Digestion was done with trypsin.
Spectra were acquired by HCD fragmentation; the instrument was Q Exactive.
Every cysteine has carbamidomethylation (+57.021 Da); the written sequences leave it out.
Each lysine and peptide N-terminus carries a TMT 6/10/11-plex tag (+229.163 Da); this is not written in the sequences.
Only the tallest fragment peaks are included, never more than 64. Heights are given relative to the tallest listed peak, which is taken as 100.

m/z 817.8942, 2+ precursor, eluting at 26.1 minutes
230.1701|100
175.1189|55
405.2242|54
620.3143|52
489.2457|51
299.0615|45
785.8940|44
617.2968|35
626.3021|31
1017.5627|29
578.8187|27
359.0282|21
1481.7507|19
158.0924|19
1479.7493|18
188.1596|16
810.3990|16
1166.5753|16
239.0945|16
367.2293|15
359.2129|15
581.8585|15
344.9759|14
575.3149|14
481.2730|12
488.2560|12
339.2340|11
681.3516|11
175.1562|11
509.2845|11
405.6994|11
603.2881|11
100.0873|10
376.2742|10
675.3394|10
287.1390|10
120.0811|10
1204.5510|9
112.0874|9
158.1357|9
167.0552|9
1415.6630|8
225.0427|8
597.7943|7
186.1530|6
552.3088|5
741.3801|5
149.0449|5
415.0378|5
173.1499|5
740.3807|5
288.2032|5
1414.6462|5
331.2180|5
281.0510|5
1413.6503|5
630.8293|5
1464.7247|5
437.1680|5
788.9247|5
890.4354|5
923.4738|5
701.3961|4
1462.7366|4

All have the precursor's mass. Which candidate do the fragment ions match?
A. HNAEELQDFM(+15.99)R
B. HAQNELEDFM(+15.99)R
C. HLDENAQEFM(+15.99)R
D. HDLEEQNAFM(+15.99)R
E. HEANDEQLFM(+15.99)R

Choose A, HNAEELQDFM(+15.99)R.

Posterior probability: 99%
Ion assignments: immonium R-NH3 112.0874, immonium F 120.0811, y1-NH3 158.0924, y1 175.1189, whole tag 230.1701, a1 339.2340, b1 367.2293, y3-CH4SO 405.2242, b5^2 405.6994, b2 481.2730, b3 552.3088, b4 681.3516, precursor-CH4SO^2 785.8940, b5 810.3990, y7-CH4SO 890.4354, b6 923.4738, b8 1166.5753, y10-CH4SO 1204.5510